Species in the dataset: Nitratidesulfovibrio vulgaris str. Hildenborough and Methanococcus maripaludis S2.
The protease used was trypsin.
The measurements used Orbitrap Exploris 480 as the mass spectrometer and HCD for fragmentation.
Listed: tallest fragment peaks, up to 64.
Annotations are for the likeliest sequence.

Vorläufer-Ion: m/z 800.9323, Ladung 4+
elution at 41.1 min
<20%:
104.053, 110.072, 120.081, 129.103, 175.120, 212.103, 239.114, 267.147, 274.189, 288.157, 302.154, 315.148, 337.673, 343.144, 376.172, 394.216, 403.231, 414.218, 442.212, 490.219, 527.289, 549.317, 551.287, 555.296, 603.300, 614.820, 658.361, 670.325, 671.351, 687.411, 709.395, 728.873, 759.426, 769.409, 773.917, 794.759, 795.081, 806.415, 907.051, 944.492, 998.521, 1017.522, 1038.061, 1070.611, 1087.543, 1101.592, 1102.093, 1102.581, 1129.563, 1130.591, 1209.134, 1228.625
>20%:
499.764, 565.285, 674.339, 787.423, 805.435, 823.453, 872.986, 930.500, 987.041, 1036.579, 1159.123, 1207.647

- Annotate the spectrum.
  175.120 y1 +R
274.189 y2 +V
403.231 y3 +E
1207.647 y9
709.395 y11++ +PL
773.917 y12++ +E
823.453 y13++ +V
872.986 y14++ +V
930.500 y15++ +D
987.041 y16++ +L
658.361 y16+++
1036.579 y17++ +V
1102.093 y18++ +M
1159.123 y20++ +GG
805.435 y21+++ +P
239.114 b2 +TH
376.172 b3 +H
490.219 b4 +N
603.300 b5 +I
302.154 b5++
674.339 b6 +A
337.673 b6++
787.423 b7 +L
394.216 b7++
998.521 b10 +PGG
499.764 b10++
1129.563 b11 +M
565.285 b11++
1228.625 b12 +V
614.820 b12++
728.873 b14++ +LD
769.409 b7-H2O
759.426 a7
212.103 internal PGG
343.144 internal PGGM
442.212 internal PGGMV
555.296 internal PGGMVL
104.053 imm M
110.072 imm H

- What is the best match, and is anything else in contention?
  1. THHNIALPGGMVLDVVEPLRELYKDEVR, 0.99